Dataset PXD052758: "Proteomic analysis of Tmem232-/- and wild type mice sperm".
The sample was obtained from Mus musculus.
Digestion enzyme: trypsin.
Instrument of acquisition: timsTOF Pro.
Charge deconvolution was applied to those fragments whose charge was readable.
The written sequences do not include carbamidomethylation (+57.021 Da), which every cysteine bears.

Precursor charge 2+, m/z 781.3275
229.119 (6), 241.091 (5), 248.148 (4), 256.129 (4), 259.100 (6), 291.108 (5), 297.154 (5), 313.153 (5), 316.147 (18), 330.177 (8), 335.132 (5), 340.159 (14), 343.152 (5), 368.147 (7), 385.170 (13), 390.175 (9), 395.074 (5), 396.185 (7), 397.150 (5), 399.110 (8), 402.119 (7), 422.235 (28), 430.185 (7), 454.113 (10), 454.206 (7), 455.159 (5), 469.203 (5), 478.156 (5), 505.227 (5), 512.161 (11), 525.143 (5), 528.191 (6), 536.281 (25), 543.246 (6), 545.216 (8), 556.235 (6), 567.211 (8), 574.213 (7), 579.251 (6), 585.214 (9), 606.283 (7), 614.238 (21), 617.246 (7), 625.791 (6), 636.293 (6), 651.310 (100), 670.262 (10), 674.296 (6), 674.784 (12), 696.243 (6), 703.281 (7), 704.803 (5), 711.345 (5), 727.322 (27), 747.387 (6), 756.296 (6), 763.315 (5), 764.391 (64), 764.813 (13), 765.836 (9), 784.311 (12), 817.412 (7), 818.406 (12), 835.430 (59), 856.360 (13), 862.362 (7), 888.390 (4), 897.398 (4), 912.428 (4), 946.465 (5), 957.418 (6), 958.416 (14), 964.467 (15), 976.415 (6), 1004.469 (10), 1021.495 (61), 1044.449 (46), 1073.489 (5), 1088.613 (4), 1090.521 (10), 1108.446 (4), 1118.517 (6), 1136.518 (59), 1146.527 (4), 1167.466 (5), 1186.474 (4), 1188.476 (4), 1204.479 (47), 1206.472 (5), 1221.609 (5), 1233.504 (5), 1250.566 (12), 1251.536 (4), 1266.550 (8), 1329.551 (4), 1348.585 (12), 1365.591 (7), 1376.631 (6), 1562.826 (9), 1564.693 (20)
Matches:
* GNSVCSTELCCFK (almost certain, 99%)
Modified residues: only the fixed ones | Chemical formula: C62H100N18O23S3 | Calculated monoisotopic mass: 1560.6371 Da | Matched intensity: 17% | Bonds covered: 8 of 12 | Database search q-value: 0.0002 | From protein: Disintegrin and metalloproteinase domain-containing protein 1b (Adam1b, Q8R534) | Precursor neutral mass: 1560.640 Da
Fragment matches:
ion	m/z
y9	1204.479
y8	1044.449
y5	727.322
y4	614.238
b4-H2O	340.159
y6	856.360
y3	454.206
y7	957.418
b3	259.100
b3-H2O	241.091
y9-H2O	1186.474
b10	1108.446